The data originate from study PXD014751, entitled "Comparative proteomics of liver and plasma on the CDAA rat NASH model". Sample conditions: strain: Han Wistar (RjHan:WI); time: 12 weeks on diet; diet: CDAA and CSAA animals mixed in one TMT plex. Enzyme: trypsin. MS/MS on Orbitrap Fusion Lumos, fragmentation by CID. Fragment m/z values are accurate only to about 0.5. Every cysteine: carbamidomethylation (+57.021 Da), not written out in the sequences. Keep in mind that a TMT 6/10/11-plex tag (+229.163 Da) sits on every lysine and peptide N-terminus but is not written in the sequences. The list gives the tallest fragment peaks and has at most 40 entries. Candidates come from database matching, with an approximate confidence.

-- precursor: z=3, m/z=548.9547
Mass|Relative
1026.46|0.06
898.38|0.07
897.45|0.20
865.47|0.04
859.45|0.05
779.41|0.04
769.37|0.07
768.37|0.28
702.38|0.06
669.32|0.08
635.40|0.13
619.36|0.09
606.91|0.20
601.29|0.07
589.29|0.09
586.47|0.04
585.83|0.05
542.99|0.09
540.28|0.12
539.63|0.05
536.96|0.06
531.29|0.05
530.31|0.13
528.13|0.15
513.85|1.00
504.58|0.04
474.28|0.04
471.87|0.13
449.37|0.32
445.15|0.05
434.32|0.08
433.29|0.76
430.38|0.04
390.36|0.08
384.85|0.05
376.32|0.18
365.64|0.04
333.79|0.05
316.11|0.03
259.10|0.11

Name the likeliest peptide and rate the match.
YFEVEEADGK - 99%

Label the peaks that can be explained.
513.85 b6++
433.29 y2
449.37 b5++
768.37 b4
606.91 b8++
897.45 b5
376.32 y1
530.31 y3-H2O
635.40 b9++
540.28 b2
542.99 precursor-H2O+++
619.36 y4
669.32 b3
434.32 y2 M+1
769.37 b4 M+1
601.29 y4-H2O
898.38 b5 M+1
1026.46 b6
859.45 y6-H2O
430.38 y6-H2O++